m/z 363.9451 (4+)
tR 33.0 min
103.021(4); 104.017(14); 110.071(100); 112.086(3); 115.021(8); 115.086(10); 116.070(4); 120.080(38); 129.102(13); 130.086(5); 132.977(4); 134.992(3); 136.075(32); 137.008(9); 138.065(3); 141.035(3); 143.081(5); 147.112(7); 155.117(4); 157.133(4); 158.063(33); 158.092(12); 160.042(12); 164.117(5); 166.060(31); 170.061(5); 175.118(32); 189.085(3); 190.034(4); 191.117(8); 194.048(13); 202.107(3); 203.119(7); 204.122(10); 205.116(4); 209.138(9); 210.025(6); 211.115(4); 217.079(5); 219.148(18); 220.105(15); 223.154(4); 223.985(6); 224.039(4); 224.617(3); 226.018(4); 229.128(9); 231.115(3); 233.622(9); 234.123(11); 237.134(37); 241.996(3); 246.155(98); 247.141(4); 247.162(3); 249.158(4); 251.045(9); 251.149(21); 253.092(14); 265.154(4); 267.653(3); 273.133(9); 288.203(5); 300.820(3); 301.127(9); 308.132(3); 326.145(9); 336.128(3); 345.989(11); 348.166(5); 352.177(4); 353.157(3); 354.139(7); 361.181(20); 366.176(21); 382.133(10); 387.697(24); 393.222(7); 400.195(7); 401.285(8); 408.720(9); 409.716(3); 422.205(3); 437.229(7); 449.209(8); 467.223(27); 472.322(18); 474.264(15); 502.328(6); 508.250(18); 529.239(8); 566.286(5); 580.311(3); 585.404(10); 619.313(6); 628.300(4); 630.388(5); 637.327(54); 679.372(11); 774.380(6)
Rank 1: IHDTLVHYLDAR (99%)
PTMs: none; Formula: C65H101N19O19; Error: -0.6 ppm; Matched intensity: 55%; Backbone bonds with an ion: 10 of 11; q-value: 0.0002; Observed mass: 1451.751 Da
Labelled peaks: y1+ at 175.118, y2+ at 246.155, y3+ at 361.181, y4+ at 474.264, y5+ at 637.327, y6+ at 774.380, y6++ at 387.697, y7++ at 437.229, b2+ at 251.149, b3+ at 366.176, b4+ at 467.223, b5+ at 580.311, b6+ at 679.372, b7++ at 408.720, y1-NH3+ at 158.092, y2-NH3+ at 229.128, y5-H2O+ at 619.313, b3-H2O+ at 348.166, b4-H2O+ at 449.209, a2+ at 223.154, internal DT-CO at 189.085, internal VH-CO at 209.138, internal DT at 217.079, internal VH at 237.134, internal HD at 253.092, internal HY-CO at 273.133, internal HY at 301.127, internal HDT-H2O at 336.128, internal HDT at 354.139, internal VHY at 400.195, internal HYLD at 529.239, H immonium at 110.071, R-NH3 immonium at 112.086, Y immonium at 136.075

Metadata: The protease here was trypsin. What were the spectra measured on? Q Exactive HF.